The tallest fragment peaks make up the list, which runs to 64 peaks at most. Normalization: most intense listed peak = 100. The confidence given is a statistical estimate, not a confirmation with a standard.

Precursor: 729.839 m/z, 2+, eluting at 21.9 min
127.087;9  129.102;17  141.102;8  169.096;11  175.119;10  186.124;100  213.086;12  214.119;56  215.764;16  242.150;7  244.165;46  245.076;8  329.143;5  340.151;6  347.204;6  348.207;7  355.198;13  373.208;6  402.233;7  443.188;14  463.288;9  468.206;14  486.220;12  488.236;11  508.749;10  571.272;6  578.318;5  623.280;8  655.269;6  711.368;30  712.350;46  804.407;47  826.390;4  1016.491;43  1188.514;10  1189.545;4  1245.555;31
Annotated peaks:
- 463.29: y4
- 578.32: y5 +D
- 804.41: y7 +PE
- 1016.49: y9 +PD
- 508.75: y9²⁺
- 1245.56: y12 +GGD
- 623.28: y12²⁺
- 214.12: b2 +NV
- 443.19: b5 +GGD
- 655.27: b7 +PD
- 129.10: y1-H2O
- 186.12: a2
- 213.09: internal DP
- 245.08: internal ED
- 571.27: internal PEDTK
Candidate peptides: {"NVGGDPDPEDTKSK": "probable, 90%"}
Chemical formula: C59H95N17O26
Theoretical neutral mass: 1457.6634 Da
Bonds covered: 5 of 13
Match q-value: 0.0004
Observed mass: 1457.663 Da
Order not fixed by the main ion series: N1-V2, G3-D5, P6-D7, P8-E9, T11-K14

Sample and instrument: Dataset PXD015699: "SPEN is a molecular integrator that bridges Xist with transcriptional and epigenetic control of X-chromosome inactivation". The biological source of the sample is Mus musculus. Experimental condition: material: nuclear extract; extract: GFP-trap immunoprecipitate. The digesting enzyme was trypsin. Instrument: Q Exactive HF-X (fragmentation by HCD).